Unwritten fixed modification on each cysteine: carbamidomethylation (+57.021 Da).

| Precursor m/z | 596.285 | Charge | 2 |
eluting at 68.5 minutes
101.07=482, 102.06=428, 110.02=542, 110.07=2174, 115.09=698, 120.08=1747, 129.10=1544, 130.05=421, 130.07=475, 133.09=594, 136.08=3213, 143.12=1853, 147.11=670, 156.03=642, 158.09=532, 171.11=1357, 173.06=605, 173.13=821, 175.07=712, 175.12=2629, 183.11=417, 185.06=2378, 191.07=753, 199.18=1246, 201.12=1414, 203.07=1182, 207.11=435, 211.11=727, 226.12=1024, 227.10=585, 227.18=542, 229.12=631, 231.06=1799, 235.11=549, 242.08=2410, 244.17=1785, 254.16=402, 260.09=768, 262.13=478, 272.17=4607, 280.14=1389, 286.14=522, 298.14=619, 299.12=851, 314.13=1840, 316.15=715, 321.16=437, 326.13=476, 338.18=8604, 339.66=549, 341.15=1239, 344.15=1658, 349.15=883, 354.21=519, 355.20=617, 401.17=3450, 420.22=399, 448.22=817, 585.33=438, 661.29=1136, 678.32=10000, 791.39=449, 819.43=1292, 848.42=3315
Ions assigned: 175.12 (y1 +R), 338.18 (y2 +Y), 678.32 (y5 +PQD), 339.66 (y5^2+), 848.42 (y7 +GI), 231.06 (b2 +DD), 344.15 (b3 +I), 401.17 (b4 +G), 158.09 (y1-NH3), 321.16 (y2-NH3), 661.29 (y5-NH3), 326.13 (b3-H2O), 203.07 (a2), 316.15 (a3), 143.12 (IG-CO internal), 171.11 (IG internal), 201.12 (DI-CO internal), 226.12 (PQ internal), 229.12 (DI internal), 286.14 (DIG internal), 341.15 (PQD internal), 101.07 (imm(Q)), 136.08 (imm(Y))
Proposed sequence: DDIGIPQDYR (prob. 0.75); DDLGIPQDYR (prob. 0.25)
Leucine and isoleucine cannot be told apart here.

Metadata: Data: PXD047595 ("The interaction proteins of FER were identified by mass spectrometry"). Source species: Arabidopsis thaliana. The proteins were cleaved with trypsin. Run on Q Exactive Plus, fragmented with HCD.